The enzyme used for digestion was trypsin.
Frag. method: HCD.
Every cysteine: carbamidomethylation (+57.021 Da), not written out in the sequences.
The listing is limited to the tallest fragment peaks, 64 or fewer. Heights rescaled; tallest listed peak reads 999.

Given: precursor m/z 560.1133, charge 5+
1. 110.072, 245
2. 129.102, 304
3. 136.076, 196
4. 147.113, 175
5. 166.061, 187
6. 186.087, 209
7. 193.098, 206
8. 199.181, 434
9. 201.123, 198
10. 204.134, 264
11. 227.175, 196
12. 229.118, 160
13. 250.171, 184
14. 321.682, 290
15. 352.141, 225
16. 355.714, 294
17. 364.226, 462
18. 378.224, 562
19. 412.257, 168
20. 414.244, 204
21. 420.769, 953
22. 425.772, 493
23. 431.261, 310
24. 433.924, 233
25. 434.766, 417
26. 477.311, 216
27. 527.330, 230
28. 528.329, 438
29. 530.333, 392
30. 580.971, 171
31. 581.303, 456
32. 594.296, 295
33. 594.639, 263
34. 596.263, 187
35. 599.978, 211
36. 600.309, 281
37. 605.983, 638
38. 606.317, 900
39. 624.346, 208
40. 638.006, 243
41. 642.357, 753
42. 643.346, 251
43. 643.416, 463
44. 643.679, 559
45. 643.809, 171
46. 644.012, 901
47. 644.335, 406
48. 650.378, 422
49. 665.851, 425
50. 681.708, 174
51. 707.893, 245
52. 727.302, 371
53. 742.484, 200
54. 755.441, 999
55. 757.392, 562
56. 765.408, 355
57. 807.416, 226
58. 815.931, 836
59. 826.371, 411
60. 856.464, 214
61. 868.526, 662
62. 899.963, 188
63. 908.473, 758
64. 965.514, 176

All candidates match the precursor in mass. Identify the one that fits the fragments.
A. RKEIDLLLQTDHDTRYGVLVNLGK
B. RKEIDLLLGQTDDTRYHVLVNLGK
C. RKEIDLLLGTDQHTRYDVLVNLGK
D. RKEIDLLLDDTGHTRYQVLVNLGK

Answer: B (RKEIDLLLGQTDDTRYHVLVNLGK).

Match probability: 99%
Identified fragments:
y1 +K: 147.11
y2 +G: 204.13
y4 +NL: 431.26
y5 +V: 530.33
y6 +L: 643.42
y7 +V: 742.48
y11++: 650.38
y11+++: 433.92
y12++ +D: 707.89
y13++ +D: 765.41
y14++ +T: 815.93
y16++ +GQ: 908.47
y16+++: 605.98
y17+++ +L: 643.68
b3 +RKE: 414.24
b4 +I: 527.33
b5 +D: 642.36
b5++: 321.68
b6 +L: 755.44
b6++: 378.22
b7 +L: 868.53
b7++: 434.77
y1-H2O: 129.10
y14-NH3++: 807.42
y16-NH3++: 899.96
b5-H2O: 624.35
internal GQ: 186.09
internal LL-CO: 199.18
internal ID-CO: 201.12
internal LL: 227.18
internal ID: 229.12
internal LLGQ: 412.26
immonium H: 110.07
immonium Y: 136.08
y16+++ isotope: 606.32
y17+++ isotope: 644.01